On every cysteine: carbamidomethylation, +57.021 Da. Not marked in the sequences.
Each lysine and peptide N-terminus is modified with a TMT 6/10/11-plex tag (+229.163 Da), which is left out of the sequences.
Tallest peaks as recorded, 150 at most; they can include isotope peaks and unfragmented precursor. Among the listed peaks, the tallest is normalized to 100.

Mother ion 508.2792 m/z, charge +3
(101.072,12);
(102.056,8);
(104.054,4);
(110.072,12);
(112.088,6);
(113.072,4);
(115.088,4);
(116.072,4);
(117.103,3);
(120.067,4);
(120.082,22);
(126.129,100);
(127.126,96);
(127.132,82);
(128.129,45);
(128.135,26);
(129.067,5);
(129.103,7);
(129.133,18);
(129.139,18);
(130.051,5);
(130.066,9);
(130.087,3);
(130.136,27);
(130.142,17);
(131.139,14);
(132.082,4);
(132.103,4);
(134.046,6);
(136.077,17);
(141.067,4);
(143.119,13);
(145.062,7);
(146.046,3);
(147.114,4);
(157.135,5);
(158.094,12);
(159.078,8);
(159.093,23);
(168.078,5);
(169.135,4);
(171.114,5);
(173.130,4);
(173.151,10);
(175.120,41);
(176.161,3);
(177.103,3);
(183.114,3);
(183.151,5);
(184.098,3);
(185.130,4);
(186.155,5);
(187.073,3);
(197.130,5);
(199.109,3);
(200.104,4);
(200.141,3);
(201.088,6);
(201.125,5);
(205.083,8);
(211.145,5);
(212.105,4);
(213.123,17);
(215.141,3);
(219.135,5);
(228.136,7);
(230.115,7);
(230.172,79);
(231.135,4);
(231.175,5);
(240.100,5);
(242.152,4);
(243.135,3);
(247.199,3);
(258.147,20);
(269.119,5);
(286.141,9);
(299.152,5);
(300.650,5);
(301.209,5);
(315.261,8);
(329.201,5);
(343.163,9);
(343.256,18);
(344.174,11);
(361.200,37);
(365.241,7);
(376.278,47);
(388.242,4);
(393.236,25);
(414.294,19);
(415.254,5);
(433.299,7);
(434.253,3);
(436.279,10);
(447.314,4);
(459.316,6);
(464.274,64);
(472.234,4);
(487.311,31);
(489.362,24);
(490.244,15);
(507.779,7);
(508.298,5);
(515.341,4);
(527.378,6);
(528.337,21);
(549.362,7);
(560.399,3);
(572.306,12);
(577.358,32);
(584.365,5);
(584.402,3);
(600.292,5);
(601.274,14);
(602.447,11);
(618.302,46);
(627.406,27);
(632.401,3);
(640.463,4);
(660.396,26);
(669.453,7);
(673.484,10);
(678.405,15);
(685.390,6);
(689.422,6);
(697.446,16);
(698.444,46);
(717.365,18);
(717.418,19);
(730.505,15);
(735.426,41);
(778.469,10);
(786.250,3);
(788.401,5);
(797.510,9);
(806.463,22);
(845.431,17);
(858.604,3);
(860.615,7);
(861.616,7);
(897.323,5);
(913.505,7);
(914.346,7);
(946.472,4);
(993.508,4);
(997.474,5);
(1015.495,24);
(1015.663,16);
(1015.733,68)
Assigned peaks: 101.072 imm Q, 102.056 imm E, 112.088 imm R-NH3, 126.129 tag reporter, 127.126 tag reporter, 127.132 tag reporter, 128.129 tag reporter, 128.135 tag reporter, 129.133 tag reporter, 129.139 tag reporter, 130.136 tag reporter, 130.142 tag reporter, 131.139 tag reporter, 136.077 imm Y, 158.094 y1-NH3, 159.093 imm W, 175.120 y1, 212.105 internal TGA-H2O, 228.136 internal GAV, 230.115 internal TGA, 230.172 cleaved tag, 231.175 cleaved tag M+1, 300.650 y4-H2O²⁺, 344.174 y2-NH3, 361.200 y2, 365.241 a1, 393.236 b1, 436.279 a2, 464.274 b2, 472.234 y3-H2O, 490.244 y3, 549.362 a3, 577.358 b3, 600.292 y4-H2O, 601.274 y4-NH3, 618.302 y4, 660.396 b4-H2O, 678.405 b4, 717.365 y5, 717.418 b5-H2O, 735.426 b5, 778.469 a6, 788.401 y6, 806.463 b6, 845.431 y7, 946.472 y8
Peptide candidates:
1) YALTGAVQEWR	99%
Modifications: only the fixed ones | Formula: C67[13C]4H108N17[15N]O19 | Bond coverage: 10 of 10 | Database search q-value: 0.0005 | Neutral mass: 1521.816 Da

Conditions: The sample is from Cupriavidus necator H16. Sample conditions: strain: H16; material: cells. The proteins underwent trypsin digestion. The mass spectrometer was Q Exactive. The peak lists were processed by MaxQuant, which moves fragments of known charge to their 1+ m/z.